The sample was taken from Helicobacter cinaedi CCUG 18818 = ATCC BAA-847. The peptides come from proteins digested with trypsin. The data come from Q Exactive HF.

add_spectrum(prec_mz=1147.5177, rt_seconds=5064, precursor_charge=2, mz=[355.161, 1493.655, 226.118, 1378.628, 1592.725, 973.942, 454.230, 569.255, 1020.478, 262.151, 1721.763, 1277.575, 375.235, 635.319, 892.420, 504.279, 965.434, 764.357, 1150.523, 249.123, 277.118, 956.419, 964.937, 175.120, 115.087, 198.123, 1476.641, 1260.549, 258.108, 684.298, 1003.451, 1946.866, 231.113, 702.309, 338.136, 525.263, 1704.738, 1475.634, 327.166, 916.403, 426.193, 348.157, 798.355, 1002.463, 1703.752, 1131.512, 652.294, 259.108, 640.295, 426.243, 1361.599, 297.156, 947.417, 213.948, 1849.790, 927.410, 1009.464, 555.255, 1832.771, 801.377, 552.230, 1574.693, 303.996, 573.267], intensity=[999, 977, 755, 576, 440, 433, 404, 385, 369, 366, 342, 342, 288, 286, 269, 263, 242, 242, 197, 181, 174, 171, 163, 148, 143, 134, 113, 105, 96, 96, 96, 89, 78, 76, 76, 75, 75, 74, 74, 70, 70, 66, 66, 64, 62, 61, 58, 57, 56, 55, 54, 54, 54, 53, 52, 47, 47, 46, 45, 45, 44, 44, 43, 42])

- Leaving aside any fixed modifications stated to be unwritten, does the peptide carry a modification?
  No, none to report.

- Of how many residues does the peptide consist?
  19 amino acid residues.

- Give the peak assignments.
  175.120 → y1 +R
262.151 → y2 +S
375.235 → y3 +I
504.279 → y4 +E
635.319 → y5 +M
764.357 → y6 +E
892.420 → y7 +Q
1020.478 → y8 +Q
1277.575 → y10 +QE
1378.628 → y11 +T
1493.655 → y12 +D
1592.725 → y13 +V
1721.763 → y14 +E
1946.866 → y16 +PQ
973.942 → y16^2+
1009.464 → y17^2+ +A
277.118 → b2 +EF
348.157 → b3 +A
573.267 → b5 +PQ
702.309 → b6 +E
801.377 → b7 +V
916.403 → b8 +D
1002.463 → y8-H2O
1003.451 → y8-NH3
1131.512 → y9-H2O
1260.549 → y10-NH3
1361.599 → y11-NH3
1475.634 → y12-H2O
1703.752 → y14-H2O
1704.738 → y14-NH3
964.937 → y16-H2O^2+
965.434 → y16-NH3^2+
259.108 → b2-H2O
555.255 → b5-H2O
684.298 → b6-H2O
249.123 → a2
198.123 → int PQ-CO
226.118 → int PQ
258.108 → int QE
297.156 → int APQ
355.161 → int PQE
454.230 → int PQEV
569.255 → int PQEVD
1476.641 → y12-H2O isotope

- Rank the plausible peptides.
  EFAPQEVDTQEQQEMEISR
ID confidence: very high, 99%
Alternatives: -

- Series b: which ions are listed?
  b2, b3, b5, b6, b7 and b8.

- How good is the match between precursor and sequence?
  The calculated m/z is 1147.5157, so the error is +1.7 ppm.

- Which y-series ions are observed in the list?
  y1, y2, y3, y4, y5, y6, y7, y8, y10, y11, y12, y13, y14, y16 and y17.